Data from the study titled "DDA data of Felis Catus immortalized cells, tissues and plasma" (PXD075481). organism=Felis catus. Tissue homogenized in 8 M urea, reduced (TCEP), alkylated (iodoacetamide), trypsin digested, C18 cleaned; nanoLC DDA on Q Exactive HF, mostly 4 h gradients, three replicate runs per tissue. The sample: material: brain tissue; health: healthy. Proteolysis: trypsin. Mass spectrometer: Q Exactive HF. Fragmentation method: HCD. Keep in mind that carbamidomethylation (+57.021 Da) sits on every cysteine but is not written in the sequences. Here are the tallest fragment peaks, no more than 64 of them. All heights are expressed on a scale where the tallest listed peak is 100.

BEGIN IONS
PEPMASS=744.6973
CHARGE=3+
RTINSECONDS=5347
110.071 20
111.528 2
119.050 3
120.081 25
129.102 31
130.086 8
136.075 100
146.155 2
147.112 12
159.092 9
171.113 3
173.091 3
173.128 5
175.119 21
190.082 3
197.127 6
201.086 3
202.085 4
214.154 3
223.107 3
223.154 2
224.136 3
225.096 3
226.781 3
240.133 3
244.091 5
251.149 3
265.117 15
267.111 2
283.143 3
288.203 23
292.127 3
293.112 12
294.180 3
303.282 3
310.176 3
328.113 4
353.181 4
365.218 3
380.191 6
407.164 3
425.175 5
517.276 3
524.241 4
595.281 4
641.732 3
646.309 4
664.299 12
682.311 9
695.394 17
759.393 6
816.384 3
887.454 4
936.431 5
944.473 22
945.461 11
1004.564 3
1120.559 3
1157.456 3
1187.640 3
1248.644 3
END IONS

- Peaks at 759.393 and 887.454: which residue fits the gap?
  The peaks are 128.061 apart, matching glutamine (Q) with residue mass 128.059.

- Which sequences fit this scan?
    HSAEVASYQDSIGQLENDLR | 99%

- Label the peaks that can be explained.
  immonium H = 110.071, immonium Y = 136.075, internal VA = 171.113, internal AE-28 = 173.091, y1 = 175.119, internal AE = 201.086, b2 = 225.096, internal QD = 244.091, y2 = 288.203, internal YQ = 292.127, b4-18 = 407.164, b4 = 425.175, y4 = 517.276, b5 = 524.241, b6 = 595.281, y5 = 646.309, b7-18 = 664.299, b7 = 682.311, y6 = 759.393, y7 = 887.454, y8 = 944.473